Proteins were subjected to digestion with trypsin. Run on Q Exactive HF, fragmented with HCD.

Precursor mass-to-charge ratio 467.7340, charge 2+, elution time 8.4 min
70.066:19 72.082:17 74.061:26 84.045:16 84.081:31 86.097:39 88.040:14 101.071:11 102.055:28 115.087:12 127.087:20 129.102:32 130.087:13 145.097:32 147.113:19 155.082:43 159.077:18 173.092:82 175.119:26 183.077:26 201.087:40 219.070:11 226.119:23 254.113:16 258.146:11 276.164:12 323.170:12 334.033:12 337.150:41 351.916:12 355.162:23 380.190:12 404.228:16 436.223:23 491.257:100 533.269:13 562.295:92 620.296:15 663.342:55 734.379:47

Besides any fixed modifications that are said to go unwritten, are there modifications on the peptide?
No modification to report.

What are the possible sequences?
EAATASQTR
Estimated probability: 0.99

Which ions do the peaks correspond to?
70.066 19 n/a
72.082 17 n/a
74.061 26 imm(T)
84.045 16 imm(E-H2O)
84.081 31 n/a
86.097 39 n/a
88.040 14 n/a
101.071 11 imm(Q)
102.055 28 a1+
115.087 12 n/a
127.087 20 n/a
129.102 32 n/a
130.087 13 n/a
145.097 32 n/a
147.113 19 n/a
155.082 43 n/a
159.077 18 internal-AS
173.092 82 a2+
175.119 26 y1+
183.077 26 b2-H2O+
201.087 40 b2+
219.070 11 n/a
226.119 23 n/a
254.113 16 b3-H2O+
258.146 11 n/a
276.164 12 y2+
323.170 12 y6-H2O++
334.033 12 n/a
337.150 41 n/a
351.916 12 n/a
355.162 23 b4-H2O+
380.190 12 n/a
404.228 16 y3+
436.223 23 n/a
491.257 100 y4+
533.269 13 n/a
562.295 92 y5+
620.296 15 n/a
663.342 55 y6+
734.379 47 y7+

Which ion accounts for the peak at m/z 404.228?
The ion y3+ accounts for m/z 404.228: the last 3 residues (QTR), charge 1+.

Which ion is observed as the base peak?
For m/z 491.257, the assignment is y4+: the last 4 residues (SQTR), charge 1+.

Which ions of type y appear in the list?
y1, y2, y3, y4, y5, y6 and y7.